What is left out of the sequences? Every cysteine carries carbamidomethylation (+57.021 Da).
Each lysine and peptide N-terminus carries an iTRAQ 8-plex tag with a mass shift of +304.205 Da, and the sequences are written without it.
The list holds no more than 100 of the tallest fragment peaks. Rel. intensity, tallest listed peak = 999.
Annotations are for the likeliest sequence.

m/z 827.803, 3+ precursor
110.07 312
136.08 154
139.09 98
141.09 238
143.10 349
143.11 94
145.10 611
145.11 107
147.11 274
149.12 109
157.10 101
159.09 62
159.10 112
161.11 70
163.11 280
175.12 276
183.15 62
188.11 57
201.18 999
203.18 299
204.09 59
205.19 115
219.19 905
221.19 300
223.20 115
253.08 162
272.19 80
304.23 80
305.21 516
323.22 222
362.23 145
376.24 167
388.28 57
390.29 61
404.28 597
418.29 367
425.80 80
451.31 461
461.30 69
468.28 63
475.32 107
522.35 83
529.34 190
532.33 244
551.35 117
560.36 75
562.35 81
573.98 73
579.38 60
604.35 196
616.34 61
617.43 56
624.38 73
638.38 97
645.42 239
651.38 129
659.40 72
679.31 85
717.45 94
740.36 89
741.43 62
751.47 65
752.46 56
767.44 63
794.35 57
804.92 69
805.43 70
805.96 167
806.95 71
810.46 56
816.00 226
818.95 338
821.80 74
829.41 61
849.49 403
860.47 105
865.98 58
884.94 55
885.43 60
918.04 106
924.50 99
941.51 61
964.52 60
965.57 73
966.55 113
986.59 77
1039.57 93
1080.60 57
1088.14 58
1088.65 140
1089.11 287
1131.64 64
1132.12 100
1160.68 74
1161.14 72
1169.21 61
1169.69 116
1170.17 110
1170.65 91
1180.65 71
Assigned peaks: 404.28 = b1, 451.31 = y1, 529.34 = y4 2+, 551.35 = b2, 638.38 = b3, 651.38 = y6 2+, 751.47 = b4, 806.95 = y9-NH3 2+, 821.80 = precursor-H2O 3+, 865.98 = y10 2+, 966.55 = b6, 1039.57 = y13 2+, 1180.65 = b8
Potential peptides:
* VFSLTNVDEDSSKK (probable)
Elemental formula: C88[13C]21H181N26[15N]3O35
Intensity explained: 14%
Backbone bonds with an ion: 8 of 13

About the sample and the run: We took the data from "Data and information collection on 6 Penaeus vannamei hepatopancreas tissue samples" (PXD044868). Sample from Penaeus vannamei. Hepatopancreas protein extraction, iTRAQ labelling of pooled subgroups (3 per group), LC-MS/MS on a Q Exactive HF. Digest: trypsin. The spectra were recorded on Q Exactive HF.